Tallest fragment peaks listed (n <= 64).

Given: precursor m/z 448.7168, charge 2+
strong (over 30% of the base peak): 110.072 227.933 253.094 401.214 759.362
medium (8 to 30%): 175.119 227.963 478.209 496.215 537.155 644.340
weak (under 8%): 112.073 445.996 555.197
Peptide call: HDKDPER 0.98
Formula: C36H57N13O14
Theoretical neutral mass: 895.4148 Da
Precursor error: +4.7 ppm
Share of listed intensity explained: 76%
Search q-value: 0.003
Precursor neutral mass: 895.419 Da
Order not shown by the fragments: K3-D4, P5-E6
Peaks accounted for: 110.072 is imm(H), 175.119 is y1+, 253.094 is b2+, 401.214 is y3+, 478.209 is b4-H2O+, 496.215 is b4+, 644.340 is y5+, 759.362 is y6+

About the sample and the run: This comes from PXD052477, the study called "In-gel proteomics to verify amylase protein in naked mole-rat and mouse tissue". Species listed for the study: Mus musculus and Heterocephalus glaber. Experimental condition: extract: in-gel tryptic digest. Digestion of the proteins employed trypsin. Acquired on Orbitrap Exploris 480 with HCD.